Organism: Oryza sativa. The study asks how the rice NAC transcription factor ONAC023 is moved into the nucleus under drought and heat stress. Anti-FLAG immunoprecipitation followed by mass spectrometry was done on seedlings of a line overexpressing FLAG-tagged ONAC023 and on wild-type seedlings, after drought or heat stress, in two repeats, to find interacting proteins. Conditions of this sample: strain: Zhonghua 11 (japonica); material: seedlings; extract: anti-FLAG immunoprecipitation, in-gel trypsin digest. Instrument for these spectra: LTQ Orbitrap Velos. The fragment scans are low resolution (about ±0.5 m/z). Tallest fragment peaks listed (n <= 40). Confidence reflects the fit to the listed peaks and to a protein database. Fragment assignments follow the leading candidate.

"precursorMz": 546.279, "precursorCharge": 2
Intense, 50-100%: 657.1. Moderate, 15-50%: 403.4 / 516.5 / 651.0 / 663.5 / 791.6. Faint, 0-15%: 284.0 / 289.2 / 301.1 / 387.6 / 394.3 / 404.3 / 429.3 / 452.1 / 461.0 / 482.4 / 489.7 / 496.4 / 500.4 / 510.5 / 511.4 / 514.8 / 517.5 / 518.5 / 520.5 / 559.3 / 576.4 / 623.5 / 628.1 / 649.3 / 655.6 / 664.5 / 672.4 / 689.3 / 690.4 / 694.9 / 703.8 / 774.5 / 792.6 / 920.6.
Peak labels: 576.4 [y4], 663.5 [y5], 429.3 [b3], 516.5 [b4], 559.3 [y4-NH3], 774.5 [y6-H2O], 517.5 [b4+i], 664.5 [y5+i]
Ranked matches: {"K(ac)EESWKDK": 0.90}
Chemical formula: C48H74N12O17
Matched intensity: 25%
Cleavages seen: 2 of 7
Measured neutral mass: 1090.543 Da